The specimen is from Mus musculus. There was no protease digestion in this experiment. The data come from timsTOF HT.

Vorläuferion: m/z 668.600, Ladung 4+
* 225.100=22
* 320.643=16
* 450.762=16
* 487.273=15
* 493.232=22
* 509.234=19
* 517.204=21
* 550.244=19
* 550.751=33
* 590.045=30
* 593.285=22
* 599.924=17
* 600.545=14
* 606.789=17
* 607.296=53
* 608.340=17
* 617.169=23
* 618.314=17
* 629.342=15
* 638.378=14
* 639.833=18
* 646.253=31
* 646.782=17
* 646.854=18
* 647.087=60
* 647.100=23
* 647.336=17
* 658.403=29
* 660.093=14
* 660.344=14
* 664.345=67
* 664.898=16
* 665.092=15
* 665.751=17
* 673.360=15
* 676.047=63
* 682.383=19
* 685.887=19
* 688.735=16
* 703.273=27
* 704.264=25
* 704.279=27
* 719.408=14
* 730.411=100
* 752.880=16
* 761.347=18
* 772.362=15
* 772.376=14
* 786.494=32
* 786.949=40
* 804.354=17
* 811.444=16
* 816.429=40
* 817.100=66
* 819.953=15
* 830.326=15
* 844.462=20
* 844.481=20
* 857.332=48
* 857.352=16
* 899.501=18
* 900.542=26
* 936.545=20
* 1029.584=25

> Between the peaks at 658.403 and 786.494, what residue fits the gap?
A residue mass of 128.095, that of lysine (K), matches the observed gap of 128.091.

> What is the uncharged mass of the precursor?
M = (m/z − 1.00728) × 4 = 2670.371 Da.

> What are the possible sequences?
#1 SHYEEGPGKNLPFSVENKWRLLA (confidence 0.99)

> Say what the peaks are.
- 225.100: b2
- 487.273: y12 3+
- 517.204: b4
- 550.244: b10 2+
- 606.789: b11 2+
- 608.340: y10 2+
- 646.253: b5
- 658.403: y5
- 664.345: prec-NH3 4+
- 673.360: y11-NH3 2+
- 676.047: y18 3+
- 703.273: b6
- 730.411: y12 2+
- 772.362: b14 2+
- 786.494: y6
- 786.949: y13 2+
- 816.429: y21 3+
- 857.352: b8
- 899.501: y15-NH3 2+
- 900.542: y7
- 1029.584: y8

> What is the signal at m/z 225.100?
You are looking at b2 at m/z 225.100, which corresponds to the first 2 residues (SH), charge 1+.

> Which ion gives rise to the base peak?
At m/z 730.411: y12 2+, corresponding to the last 12 residues (PFSVENKWRLLA), charge 2+.